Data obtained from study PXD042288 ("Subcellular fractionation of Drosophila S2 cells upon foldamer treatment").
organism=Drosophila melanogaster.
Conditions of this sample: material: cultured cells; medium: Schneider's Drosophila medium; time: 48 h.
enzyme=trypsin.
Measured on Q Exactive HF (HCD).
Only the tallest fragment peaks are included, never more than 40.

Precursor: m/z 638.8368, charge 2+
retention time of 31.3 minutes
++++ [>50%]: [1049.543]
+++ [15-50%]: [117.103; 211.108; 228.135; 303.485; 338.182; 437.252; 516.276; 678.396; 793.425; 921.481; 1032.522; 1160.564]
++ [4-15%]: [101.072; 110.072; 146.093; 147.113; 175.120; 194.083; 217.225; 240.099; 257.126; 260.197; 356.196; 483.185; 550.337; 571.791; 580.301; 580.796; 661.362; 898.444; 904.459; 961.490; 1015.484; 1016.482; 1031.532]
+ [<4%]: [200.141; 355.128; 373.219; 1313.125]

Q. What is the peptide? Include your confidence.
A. {"VQQQDQIVYR": 0.99}

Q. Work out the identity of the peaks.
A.
175.12: y1
338.18: y2
437.25: y3
550.34: y4
678.40: y5
793.43: y6
921.48: y7
1049.54: y8
228.14: b2
356.20: b3
661.36: y5-NH3
904.46: y7-NH3
1031.53: y8-H2O
1032.52: y8-NH3
1160.56: y9-NH3
580.30: y9-H2O^2+
580.80: y9-NH3^2+
211.11: b2-NH3
200.14: a2
257.13: int QQ
101.07: Q immonium